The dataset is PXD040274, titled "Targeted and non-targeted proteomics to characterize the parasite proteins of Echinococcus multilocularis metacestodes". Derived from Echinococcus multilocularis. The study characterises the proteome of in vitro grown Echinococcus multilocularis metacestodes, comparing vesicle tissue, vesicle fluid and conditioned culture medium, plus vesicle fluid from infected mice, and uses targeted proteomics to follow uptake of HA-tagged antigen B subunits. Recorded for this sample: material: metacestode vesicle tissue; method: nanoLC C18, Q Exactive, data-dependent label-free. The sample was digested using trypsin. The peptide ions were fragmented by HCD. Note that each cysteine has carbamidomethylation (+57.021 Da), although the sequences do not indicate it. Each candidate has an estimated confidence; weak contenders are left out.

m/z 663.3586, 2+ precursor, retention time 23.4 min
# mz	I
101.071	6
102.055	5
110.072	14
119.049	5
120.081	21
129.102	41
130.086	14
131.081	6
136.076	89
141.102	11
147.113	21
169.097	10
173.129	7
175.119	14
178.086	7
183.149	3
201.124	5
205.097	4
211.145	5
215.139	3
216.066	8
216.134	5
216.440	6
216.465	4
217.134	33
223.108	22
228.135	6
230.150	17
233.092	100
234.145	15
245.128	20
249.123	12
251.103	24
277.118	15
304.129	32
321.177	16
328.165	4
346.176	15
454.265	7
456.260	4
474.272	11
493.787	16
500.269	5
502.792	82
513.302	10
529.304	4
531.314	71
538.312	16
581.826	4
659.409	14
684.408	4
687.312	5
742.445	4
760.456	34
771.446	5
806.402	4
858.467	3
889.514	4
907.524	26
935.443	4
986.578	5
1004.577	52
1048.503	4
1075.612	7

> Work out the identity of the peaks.
immonium F (120.081), y1-H2O+ (129.102), y1-NH3+ (130.086), immonium Y (136.076), int AP-CO (141.102), y1+ (147.113), int AP (169.097), int LS-CO (173.129), int PL-CO (183.149), int LS (201.124), int PL (211.145), y2-H2O+ (216.134), int PF-CO (217.134), a2+ (223.108), int TK (230.150), b2-H2O+ (233.092), y2+ (234.145), int PF (245.128), int FT (249.123), b2+ (251.103), b3-H2O+ (304.129), y3+ (321.177), int PFT-H2O (328.165), int PFT (346.176), y8++ (454.265), int PFTK (474.272), y9-H2O++ (493.787), y9++ (502.792), y5-H2O+ (513.302), y10-H2O++ (529.304), y5+ (531.314), y10++ (538.312), y11++ (581.826), y6+ (659.409), int PFTKPL (684.408), y7-H2O+ (742.445), y7+ (760.456), y8-H2O+ (889.514), y8+ (907.524), y9+ (1004.577), y10+ (1075.612)

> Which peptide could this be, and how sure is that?
YSAPFTKPLSSK
Posterior probability: 0.99